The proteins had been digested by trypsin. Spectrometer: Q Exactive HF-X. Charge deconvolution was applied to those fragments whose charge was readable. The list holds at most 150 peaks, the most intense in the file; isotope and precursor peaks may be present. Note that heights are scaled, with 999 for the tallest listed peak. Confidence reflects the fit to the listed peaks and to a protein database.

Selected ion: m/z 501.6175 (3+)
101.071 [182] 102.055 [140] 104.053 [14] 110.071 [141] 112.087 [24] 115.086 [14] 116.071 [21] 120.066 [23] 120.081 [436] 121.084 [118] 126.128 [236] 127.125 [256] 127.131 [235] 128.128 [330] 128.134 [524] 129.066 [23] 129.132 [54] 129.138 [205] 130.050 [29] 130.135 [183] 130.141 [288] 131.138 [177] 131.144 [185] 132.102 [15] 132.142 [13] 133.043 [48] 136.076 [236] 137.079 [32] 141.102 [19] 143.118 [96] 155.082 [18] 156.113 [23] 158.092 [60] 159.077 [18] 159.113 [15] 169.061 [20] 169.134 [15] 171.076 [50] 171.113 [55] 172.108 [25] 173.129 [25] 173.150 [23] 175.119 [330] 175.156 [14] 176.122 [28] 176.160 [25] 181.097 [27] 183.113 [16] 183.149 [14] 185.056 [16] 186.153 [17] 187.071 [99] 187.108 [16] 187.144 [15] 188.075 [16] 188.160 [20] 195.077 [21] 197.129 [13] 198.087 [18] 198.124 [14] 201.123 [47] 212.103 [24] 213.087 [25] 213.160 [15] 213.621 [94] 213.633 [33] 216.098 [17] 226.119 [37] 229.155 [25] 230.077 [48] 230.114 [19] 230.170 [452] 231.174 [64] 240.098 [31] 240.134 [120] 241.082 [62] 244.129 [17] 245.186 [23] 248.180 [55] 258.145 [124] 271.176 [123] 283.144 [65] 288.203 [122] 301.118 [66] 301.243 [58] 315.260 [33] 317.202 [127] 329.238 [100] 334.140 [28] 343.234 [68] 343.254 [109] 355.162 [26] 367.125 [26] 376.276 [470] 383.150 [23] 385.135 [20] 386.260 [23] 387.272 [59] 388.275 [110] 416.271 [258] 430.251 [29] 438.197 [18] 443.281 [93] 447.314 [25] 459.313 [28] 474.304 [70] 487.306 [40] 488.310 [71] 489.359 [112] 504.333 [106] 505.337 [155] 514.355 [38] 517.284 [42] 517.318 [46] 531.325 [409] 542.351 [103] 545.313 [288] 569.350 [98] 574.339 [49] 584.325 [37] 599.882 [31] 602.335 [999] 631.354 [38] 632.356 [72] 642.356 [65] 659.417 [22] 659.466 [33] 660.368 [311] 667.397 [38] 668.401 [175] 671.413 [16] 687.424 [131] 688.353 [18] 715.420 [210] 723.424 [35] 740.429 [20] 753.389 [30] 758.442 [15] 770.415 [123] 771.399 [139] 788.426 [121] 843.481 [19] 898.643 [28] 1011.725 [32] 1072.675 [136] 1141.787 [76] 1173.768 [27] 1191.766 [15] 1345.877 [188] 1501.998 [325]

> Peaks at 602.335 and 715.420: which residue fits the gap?
Peak-to-peak difference 113.085; matches leucine or isoleucine (L/I), residue mass 113.084.

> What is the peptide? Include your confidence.
[TMT6plex]-SVEGLQEGSVLR
Certainty: secure

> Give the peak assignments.
101.071 (immonium Q) | 102.055 (immonium E) | 112.087 (immonium R-NH3) | 126.128 (reporter) | 127.125 (reporter) | 127.131 (reporter) | 128.128 (reporter) | 128.134 (reporter) | 129.132 (reporter) | 129.138 (reporter) | 130.135 (reporter) | 130.141 (reporter) | 131.138 (reporter) | 131.144 (reporter) | 132.142 (reporter M+1) | 158.092 (y1-NH3) | 175.119 (y1) | 176.122 (y1 M+1) | 226.119 (int(GSV-H2O)) | 230.170 (tag ion) | 231.174 (tag ion M+1) | 244.129 (int(GSV)) | 271.176 (y2-NH3) | 288.203 (y2) | 317.202 (b1) | 387.272 (y3) | 388.275 (a2) | 416.271 (b2) | 474.304 (y4) | 517.318 (a3) | 531.325 (y5) | 545.313 (b3) | 574.339 (a4) | 584.325 (b4-H2O) | 602.335 (b4) | 642.356 (y6-H2O) | 660.368 (y6) | 687.424 (a5) | 715.420 (b5) | 770.415 (y7-H2O) | 771.399 (y7-NH3) | 788.426 (y7) | 843.481 (b6)

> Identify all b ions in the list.
b1, b2, b3, b4, b5 and b6.

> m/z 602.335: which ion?
You are looking at b4 at m/z 602.335, which corresponds to the first 4 residues (SVEG), charge 1+.

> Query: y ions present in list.
y1, y2, y3, y4, y5, y6 and y7.

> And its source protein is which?
Clustered mitochondria protein homolog (CLUH, O75153), residues 106 to 117.